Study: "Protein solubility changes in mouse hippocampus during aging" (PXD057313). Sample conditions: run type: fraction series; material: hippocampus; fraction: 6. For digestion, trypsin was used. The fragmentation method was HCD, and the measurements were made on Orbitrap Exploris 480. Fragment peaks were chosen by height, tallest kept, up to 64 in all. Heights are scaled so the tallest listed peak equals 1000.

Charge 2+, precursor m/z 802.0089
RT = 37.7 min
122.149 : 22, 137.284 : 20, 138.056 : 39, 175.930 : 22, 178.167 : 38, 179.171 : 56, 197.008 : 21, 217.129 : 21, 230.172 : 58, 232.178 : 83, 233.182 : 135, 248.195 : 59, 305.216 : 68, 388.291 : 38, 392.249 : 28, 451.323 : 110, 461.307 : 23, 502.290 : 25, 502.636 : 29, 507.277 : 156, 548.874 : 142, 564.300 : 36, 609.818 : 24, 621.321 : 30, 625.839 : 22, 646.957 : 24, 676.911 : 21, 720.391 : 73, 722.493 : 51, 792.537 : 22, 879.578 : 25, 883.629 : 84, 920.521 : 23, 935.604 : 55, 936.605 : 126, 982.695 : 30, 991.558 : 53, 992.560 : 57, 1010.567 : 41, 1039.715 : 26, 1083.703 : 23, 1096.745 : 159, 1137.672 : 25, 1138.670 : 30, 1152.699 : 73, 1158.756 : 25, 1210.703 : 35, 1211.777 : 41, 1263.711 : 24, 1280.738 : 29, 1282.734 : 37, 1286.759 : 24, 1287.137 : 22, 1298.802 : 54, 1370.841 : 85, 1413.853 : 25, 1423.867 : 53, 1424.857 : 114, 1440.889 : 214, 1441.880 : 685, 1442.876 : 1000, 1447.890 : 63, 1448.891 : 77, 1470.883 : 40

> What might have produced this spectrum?
#1 (+304.21)-SDGGVK(+304.21)K(+304.21)	0.99

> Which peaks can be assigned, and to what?
y1 (451.323), y2 (883.629), y3 (982.695), y4 (1039.715), y5 (1096.745), y5++ (548.874), y6 (1211.777), b1 (392.249), b2 (507.277), b3 (564.300), b4 (621.321), b5 (720.391), b6 (1152.699), intact tag (305.216)

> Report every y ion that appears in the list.
y1, y2, y3, y4, y5 and y6.

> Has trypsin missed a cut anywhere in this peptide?
1 altogether: after K6.

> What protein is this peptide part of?
Calcium/calmodulin-dependent protein kinase type II subunit gamma (Camk2g, Q923T9), residues 325 to 331.

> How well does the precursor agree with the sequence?
Computed m/z 802.0034, giving +6.9 ppm error.